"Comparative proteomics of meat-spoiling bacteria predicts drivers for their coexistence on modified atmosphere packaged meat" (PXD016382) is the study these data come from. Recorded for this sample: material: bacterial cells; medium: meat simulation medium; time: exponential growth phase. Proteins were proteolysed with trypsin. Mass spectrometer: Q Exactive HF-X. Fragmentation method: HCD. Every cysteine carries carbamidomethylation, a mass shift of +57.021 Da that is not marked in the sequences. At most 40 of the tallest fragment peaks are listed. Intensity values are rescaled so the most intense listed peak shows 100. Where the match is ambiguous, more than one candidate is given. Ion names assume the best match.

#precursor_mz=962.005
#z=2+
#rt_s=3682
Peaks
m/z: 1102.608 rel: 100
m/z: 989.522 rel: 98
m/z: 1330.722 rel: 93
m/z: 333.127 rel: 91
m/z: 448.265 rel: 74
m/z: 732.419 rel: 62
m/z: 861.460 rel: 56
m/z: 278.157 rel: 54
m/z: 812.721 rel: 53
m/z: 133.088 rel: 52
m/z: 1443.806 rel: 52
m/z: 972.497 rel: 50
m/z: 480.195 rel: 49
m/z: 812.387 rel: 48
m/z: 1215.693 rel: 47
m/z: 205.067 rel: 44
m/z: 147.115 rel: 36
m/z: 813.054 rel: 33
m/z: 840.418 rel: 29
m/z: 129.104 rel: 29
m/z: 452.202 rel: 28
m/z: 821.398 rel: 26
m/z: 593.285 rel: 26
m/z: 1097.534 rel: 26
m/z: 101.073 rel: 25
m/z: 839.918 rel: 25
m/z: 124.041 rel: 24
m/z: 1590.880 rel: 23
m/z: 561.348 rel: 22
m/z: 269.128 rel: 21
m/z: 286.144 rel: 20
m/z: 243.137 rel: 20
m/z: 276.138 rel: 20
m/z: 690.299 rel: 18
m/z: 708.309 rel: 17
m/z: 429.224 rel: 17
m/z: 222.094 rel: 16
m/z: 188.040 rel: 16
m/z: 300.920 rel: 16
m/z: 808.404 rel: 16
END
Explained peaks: imm(Q) (101.073) | y1-H2O (129.104) | y1 (147.115) | b2 (205.067) | b3-CH4SO (269.128) | internal QF (276.138) | y2 (278.157) | b3 (333.127) | y4 (448.265) | a4 (452.202) | b4 (480.195) | y5 (561.348) | b5 (593.285) | b6-H2O (690.299) | b6 (708.309) | y7 (732.419) | b7 (821.398) | y8 (861.460) | y9-NH3 (972.497) | y9 (989.522) | y10 (1102.608) | y11 (1215.693) | y12 (1330.722) | y13 (1443.806) | y14 (1590.880)
ID: GM(ox)QFLDLIQEGNIGLMK, probability 60%; else GM(ox)QFLDLIQEGNLGLMK, probability 35%
The I/L forms fit the peaks equally well.
Observed mass: 1921.995 Da